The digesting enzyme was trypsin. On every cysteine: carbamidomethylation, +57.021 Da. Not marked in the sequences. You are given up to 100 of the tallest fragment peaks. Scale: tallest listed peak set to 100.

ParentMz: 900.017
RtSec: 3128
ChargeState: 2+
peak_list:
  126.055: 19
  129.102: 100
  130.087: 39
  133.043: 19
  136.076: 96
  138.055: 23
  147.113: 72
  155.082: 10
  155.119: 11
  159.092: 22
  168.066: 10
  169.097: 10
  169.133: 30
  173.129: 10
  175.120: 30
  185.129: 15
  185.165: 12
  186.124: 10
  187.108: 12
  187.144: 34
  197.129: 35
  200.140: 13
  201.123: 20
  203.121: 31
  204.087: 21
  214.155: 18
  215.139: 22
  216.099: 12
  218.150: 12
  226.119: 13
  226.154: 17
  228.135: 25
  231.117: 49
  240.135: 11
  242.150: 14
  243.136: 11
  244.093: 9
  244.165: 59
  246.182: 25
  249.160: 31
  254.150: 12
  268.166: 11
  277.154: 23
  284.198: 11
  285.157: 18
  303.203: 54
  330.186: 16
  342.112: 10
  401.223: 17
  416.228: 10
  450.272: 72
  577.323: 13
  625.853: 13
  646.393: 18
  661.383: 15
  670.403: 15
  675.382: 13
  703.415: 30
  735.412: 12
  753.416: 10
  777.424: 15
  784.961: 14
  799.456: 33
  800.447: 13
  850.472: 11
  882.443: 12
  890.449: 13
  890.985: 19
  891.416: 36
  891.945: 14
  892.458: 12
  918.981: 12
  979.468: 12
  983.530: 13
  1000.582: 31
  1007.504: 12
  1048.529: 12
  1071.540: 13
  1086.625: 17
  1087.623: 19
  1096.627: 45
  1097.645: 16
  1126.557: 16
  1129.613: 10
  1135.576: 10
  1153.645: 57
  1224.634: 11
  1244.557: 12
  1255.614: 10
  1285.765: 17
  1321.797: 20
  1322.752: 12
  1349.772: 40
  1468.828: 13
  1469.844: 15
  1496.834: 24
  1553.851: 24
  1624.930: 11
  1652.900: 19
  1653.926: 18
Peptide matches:
1. VMVALREPSLGPVFGVK	99%
Modified residues: none | Chemical formula: C83H139N21O21S | Theoretical neutral mass: 1798.0175 Da | Cleavages seen: 14 of 16 | Observed mass: 1798.019 Da | Order not fixed by the main ion series: L5-R6, P8-S9
Explained peaks: 129.102 (y1-H2O), 130.087 (y1-NH3), 147.113 (y1), 203.121 (a2), 231.117 (b2), 246.182 (y2), 254.150 (GPV internal), 268.166 (LGP internal), 284.198 (VAL internal), 303.203 (y3), 330.186 (b3), 401.223 (b4), 450.272 (y4), 577.323 (b11²⁺), 625.853 (b12²⁺), 646.393 (y6), 670.403 (b6), 675.382 (b13²⁺), 703.415 (y7), 777.424 (b15²⁺), 784.961 (y15²⁺), 799.456 (b7), 850.472 (y16²⁺), 983.530 (b9), 1000.582 (y10), 1096.627 (b10), 1129.613 (y11), 1153.645 (b11), 1349.772 (b13), 1468.828 (a14), 1469.844 (y14), 1496.834 (b14), 1553.851 (b15), 1624.930 (a16), 1652.900 (b16)